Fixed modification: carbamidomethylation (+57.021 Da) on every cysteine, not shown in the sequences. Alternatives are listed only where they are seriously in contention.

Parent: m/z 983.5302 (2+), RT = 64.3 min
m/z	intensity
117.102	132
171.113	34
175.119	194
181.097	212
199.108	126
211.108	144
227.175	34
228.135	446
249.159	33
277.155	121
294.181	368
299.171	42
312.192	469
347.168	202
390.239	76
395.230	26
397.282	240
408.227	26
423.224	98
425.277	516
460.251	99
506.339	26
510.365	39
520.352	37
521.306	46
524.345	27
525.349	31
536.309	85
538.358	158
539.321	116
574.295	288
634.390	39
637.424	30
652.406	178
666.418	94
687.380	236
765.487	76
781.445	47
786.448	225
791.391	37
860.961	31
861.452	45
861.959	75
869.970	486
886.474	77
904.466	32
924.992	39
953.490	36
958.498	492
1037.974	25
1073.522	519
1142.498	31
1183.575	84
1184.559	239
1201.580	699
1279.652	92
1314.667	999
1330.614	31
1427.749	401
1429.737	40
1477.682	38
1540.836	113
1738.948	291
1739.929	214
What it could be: {"VQPTLILQDGDVINLGDR": "fairly high"}
Modifications: none
Monoisotopic mass: 1965.0531 Da
From protein: Acyl-coenzyme A thioesterase MBLAC2 (MBLAC2, Q68D91)
Location: 143-160
Measured neutral mass: 1965.046 Da
Order not fixed by the main ion series: V1-Q2, P3-T4, G10-D11, G16-D17
Interpreted peaks: 171.113 (internal-LG), 175.119 (y1+), 181.097 (internal-PT-H2O), 199.108 (internal-PT), 211.108 (b2-NH3+), 227.175 (internal-LI), 228.135 (b2+), 294.181 (internal-PTL-H2O), 312.192 (internal-PTL), 347.168 (y3+), 408.227 (b4-H2O+), 425.277 (internal-PTLI), 460.251 (y4+), 521.306 (b5-H2O+), 538.358 (internal-PTLIL), 539.321 (b5+), 574.295 (y5+), 634.390 (b6-H2O+), 652.406 (b6+), 666.418 (internal-PTLILQ), 687.380 (y6+), 765.487 (b7+), 786.448 (y7+), 860.961 (y16-H2O++), 861.452 (y16-NH3++), 861.959 (y16-NH3++ isotope), 869.970 (y16++), 924.992 (y17-H2O++), 958.498 (y9+), 1073.522 (y10+), 1183.575 (y11-H2O+), 1184.559 (y11-NH3+), 1201.580 (y11+), 1314.667 (y12+), 1427.749 (y13+), 1540.836 (y14+), 1738.948 (y16+)

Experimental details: Material from Homo sapiens was analysed. Fragmented by HCD.